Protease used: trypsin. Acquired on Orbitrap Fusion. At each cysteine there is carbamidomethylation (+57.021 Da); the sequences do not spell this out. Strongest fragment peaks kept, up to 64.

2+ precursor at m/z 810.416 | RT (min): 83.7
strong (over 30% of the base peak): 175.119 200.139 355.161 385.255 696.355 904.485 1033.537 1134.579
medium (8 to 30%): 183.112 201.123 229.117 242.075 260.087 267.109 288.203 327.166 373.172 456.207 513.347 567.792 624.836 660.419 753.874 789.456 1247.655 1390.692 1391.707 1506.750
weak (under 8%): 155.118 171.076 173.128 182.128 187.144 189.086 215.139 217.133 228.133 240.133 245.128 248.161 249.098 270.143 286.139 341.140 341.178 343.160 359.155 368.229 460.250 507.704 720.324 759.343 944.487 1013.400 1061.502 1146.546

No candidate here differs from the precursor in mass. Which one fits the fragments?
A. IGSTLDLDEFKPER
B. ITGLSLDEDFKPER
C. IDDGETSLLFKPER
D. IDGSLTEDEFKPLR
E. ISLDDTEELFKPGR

(D)

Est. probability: 99%
Fragment matches: 175.119 = y1, 187.144 = int. LT-CO, 201.123 = a2, 215.139 = int. LT, 229.117 = b2, 242.075 = int. DGS-H2O, 260.087 = int. DGS, 286.139 = b3, 288.203 = y2, 355.161 = b4-H2O, 368.229 = y3-NH3, 373.172 = b4, 385.255 = y3, 513.347 = y4, 567.792 = y9(2+), 660.419 = y5, 696.355 = y12(2+), 753.874 = y13(2+), 789.456 = y6, 904.485 = y7, 1033.537 = y8, 1134.579 = y9, 1247.655 = y10, 1391.707 = y12, 1506.750 = y13